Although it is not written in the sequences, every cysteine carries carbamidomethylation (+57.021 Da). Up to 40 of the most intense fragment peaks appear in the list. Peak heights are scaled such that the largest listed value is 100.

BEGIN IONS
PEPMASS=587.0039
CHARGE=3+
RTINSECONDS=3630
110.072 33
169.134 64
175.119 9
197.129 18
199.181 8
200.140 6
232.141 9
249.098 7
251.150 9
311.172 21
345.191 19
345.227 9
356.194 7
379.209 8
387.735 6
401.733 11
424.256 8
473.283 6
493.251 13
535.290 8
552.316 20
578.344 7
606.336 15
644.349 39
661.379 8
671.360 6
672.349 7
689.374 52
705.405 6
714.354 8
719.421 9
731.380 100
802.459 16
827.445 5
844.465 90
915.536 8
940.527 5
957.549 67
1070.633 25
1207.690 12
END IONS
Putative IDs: {"PVNLQHLILSGNQLGR": 0.99}
Elemental formula: C77H131N25O22
Monoisotopic mass: 1757.9901 Da
Matched intensity: 92%
Bond coverage: 13 of 15
Protein match: Leucine-rich repeat and fibronectin type-III domain-containing protein 4 (LRFN4, Q6PJG9)
Position in protein: 119-134
Species: Homo sapiens
Measured neutral mass: 1757.990 Da
Ions assigned: H immonium (110.072), a(2) (169.134), y(1) (175.119), b(2) (197.129), y(2) (232.141), internal HL (251.150), b(3) (311.172), b(6)++ (345.191), y(3) (345.227), internal NLQ (356.194), internal LQH (379.209), b(7)++ (401.733), b(4) (424.256), y(4) (473.283), internal NLQH (493.251), b(5)-NH3 (535.290), b(5) (552.316), y(6) (644.349), a(6) (661.379), b(6)-H2O (671.360), b(6)-NH3 (672.349), b(6) (689.374), y(7)-NH3 (714.354), y(7) (731.380), b(7) (802.459), y(8)-NH3 (827.445), y(8) (844.465), b(8) (915.536), y(9)-NH3 (940.527), y(9) (957.549), y(10) (1070.633), y(11) (1207.690)

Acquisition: Biological source: Homo sapiens. For these spectra the fragmentation method was HCD.